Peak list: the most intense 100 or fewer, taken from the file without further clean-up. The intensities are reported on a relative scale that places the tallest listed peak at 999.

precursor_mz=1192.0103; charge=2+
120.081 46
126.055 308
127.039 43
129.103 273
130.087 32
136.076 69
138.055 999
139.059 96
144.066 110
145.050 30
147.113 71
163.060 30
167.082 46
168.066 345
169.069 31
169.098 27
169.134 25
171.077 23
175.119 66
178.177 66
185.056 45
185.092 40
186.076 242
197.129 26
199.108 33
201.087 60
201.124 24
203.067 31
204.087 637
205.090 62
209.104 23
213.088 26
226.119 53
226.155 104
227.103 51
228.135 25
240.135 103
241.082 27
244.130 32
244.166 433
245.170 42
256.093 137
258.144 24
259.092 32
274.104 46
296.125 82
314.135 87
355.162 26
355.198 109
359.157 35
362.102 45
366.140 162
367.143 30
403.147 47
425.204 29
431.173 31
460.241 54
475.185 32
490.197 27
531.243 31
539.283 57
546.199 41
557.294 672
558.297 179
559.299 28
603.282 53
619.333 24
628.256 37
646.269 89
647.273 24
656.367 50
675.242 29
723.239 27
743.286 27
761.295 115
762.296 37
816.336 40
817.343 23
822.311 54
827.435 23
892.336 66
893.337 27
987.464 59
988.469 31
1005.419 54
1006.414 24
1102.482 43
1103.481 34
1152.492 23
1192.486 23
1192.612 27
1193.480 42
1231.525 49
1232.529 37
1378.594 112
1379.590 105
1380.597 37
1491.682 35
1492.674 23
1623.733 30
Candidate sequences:
* DSAQ(deam)KDDMIFEDC(cam)GNVPSEPK [0.99]
Modified residues: deamidation on Q4 and carbamidomethylation on C13
Formula: C98H151N25O40S2
Intensity explained: 47%
Species: Mus musculus
Precursor neutral mass: 2382.006 Da
Fragment assignments:
  147.113 y1
  244.166 y2
  460.241 y4
  557.294 y5
  656.367 y6
  827.435 y8
  987.464 y9
  1102.482 y10
  1231.525 y11
  1378.594 y12
  1491.682 y13
  203.067 b2
  274.104 b3
  403.147 b4
  531.243 b5
  646.269 b6
  761.295 b7
  892.336 b8
  1005.419 b9
  1152.492 b10
  129.103 y1-H2O
  130.087 y1-NH3
  226.155 y2-H2O
  355.198 y3-H2O
  539.283 y5-H2O
  185.056 b2-H2O
  256.093 b3-H2O
  628.256 b6-H2O
  743.286 b7-H2O
  296.125 internal PSE-H2O
  314.135 internal PSE
  359.157 internal KDD
  362.102 internal DDM
  431.173 internal C(cam)GNV
  475.185 internal DDMI
  490.197 internal KDDM
  120.081 immonium F
  245.170 y2 13C
  558.297 y5 13C
  559.299 y5 13C2
  647.273 b6 13C
  762.296 b7 13C
  893.337 b8 13C
  988.469 y9 13C
  1006.414 b9 13C
  1103.481 y10 13C
  1232.529 y11 13C
  1379.590 y12 13C
  1380.597 y12 13C2
  1492.674 y13 13C

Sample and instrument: Recorded for this sample: organism: Mus musculus; material: brain; treatment: sialidase. Digestion protease: trypsin. Tandem mass spectra were obtained on Orbitrap Fusion Lumos by means of HCD fragmentation.